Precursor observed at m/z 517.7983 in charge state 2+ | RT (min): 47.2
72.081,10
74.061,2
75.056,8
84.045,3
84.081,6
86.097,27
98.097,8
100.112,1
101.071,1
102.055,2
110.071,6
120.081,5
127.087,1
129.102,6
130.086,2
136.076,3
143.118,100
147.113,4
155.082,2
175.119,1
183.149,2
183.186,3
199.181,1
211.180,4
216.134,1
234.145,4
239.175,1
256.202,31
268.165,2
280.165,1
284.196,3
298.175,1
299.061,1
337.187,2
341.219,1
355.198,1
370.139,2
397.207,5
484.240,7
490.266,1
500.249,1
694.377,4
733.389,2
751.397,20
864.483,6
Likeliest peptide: [+57.0215]-ILGPLSYSK
ID confidence: 0.90
Elemental formula: C48H79N11O14
Monoisotopic mass: 1033.5808 Da
Error: +1.2 ppm
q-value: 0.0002
Species: Homo sapiens
Neutral mass: 1033.582 Da
Annotated peaks: 84.081 is imm. K-17; 86.097 is imm. L/I; 127.087 is GP-28 internal; 129.102 is y1-18; 130.086 is y1-17; 136.076 is imm. Y; 143.118 is a1; 147.113 is y1; 155.082 is GP internal; 216.134 is y2-18; 234.145 is y2; 256.202 is a2; 268.165 is LGP internal; 280.165 is PLS-18 internal; 284.196 is b2; 298.175 is PLS internal; 341.219 is b3; 355.198 is GPLS internal; 397.207 is y3; 484.240 is y4; 694.377 is y6; 733.389 is y7-18; 751.397 is y7; 864.483 is y8

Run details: The sample was prepared from Homo sapiens. The proteins underwent trypsin digestion. Fragmentation = HCD.